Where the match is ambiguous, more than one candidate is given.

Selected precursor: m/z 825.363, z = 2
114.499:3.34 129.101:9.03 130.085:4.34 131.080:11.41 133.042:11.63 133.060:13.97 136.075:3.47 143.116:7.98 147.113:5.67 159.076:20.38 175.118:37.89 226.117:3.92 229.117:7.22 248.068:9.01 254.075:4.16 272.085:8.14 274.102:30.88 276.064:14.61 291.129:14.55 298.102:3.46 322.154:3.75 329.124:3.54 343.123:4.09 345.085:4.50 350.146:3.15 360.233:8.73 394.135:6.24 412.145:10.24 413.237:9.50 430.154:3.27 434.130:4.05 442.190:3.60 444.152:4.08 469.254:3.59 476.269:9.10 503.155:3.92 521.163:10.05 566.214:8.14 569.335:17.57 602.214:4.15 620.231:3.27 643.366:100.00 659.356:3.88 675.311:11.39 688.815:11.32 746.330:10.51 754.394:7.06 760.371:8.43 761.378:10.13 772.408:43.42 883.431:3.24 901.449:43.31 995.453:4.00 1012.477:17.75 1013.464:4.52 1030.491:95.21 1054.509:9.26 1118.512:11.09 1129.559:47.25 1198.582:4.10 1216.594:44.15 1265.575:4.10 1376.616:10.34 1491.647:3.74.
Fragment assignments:
y1: 175.118
y2: 360.233
y4: 643.366
y5: 772.408
y6: 901.449
y7: 1030.491
y8: 1129.559
y9: 1216.594
y10: 1376.616
y10^2: 688.815
y11: 1491.647
y11^2: 746.330
b2: 159.076
b3: 274.102
b4: 434.130
b5: 521.163
b6: 620.231
y5-H2O: 754.394
y6-H2O: 883.431
y7-H2O: 1012.477
y7-NH3: 1013.464
y9-H2O: 1198.582
b5-H2O: 503.155
a2: 131.080
int VE: 229.117
int C(+57.02)S: 248.068
int DC(+57.02): 276.064
int PWK(+57.02): 469.254
imm C(cam): 133.042
Sequences that fit:
  SADC(+57.02)SVEEEPWK(+57.02)R: high
Modifications: carbamidomethylation on C4 and carbamidomethylation on K12
Elemental formula: C68H104N20O26S
Monoisotopic mass: 1648.7151 Da
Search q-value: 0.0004
Protein match: Excitatory amino acid transporter 2 (Slc1a2, P43006)
Neutral mass: 1648.711 Da

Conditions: Organism(s): Mus musculus. The sample: genotype: wild type. Enzyme: trypsin. The measurements used Q Exactive Plus as the mass spectrometer and HCD for fragmentation.